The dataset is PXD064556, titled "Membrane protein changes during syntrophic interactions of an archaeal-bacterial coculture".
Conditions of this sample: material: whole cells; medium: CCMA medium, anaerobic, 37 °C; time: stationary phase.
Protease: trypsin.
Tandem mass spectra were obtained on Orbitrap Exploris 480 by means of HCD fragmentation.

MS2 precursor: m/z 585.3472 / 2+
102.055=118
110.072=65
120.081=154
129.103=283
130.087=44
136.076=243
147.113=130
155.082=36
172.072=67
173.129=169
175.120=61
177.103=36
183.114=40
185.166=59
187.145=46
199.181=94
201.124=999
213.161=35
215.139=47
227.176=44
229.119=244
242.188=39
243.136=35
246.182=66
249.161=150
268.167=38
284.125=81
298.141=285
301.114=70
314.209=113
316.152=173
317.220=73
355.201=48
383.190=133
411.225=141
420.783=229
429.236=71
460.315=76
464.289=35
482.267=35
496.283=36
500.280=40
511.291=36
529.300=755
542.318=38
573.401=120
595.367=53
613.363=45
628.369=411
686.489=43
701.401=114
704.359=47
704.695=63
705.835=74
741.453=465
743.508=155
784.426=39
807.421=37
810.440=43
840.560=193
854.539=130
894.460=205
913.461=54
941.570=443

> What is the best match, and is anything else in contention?
DISLLVPDAVK 0.99

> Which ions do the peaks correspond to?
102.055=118 [unknown]
110.072=65 [unknown]
120.081=154 [unknown]
129.103=283 [y1-18]
130.087=44 [y1-17]
136.076=243 [unknown]
147.113=130 [y1]
155.082=36 [unknown]
172.072=67 [unknown]
173.129=169 [unknown]
175.120=61 [unknown]
177.103=36 [unknown]
183.114=40 [unknown]
185.166=59 [int(LV-28)]
187.145=46 [unknown]
199.181=94 [int(LL-28)]
201.124=999 [a2]
213.161=35 [int(LV)]
215.139=47 [unknown]
227.176=44 [int(LL)]
229.119=244 [b2]
242.188=39 [unknown]
243.136=35 [unknown]
246.182=66 [y2]
249.161=150 [unknown]
268.167=38 [unknown]
284.125=81 [int(PDA)]
298.141=285 [b3-18]
301.114=70 [unknown]
314.209=113 [int(ISL)]
316.152=173 [b3]
317.220=73 [y3]
355.201=48 [unknown]
383.190=133 [unknown]
411.225=141 [b4-18]
420.783=229 [unknown]
429.236=71 [b4]
460.315=76 [unknown]
464.289=35 [unknown]
482.267=35 [unknown]
496.283=36 [unknown]
500.280=40 [unknown]
511.291=36 [y5-18]
529.300=755 [y5]
542.318=38 [b5]
573.401=120 [unknown]
595.367=53 [unknown]
613.363=45 [unknown]
628.369=411 [y6]
686.489=43 [unknown]
701.401=114 [unknown]
704.359=47 [unknown]
704.695=63 [unknown]
705.835=74 [unknown]
741.453=465 [y7]
743.508=155 [unknown]
784.426=39 [unknown]
807.421=37 [unknown]
810.440=43 [unknown]
840.560=193 [unknown]
854.539=130 [y8]
894.460=205 [unknown]
913.461=54 [unknown]
941.570=443 [y9]

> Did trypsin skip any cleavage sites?
Count: 0.

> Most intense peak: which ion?
What appears at m/z 201.124 is a2, namely the first 2 residues (DI), charge 1+, minus CO.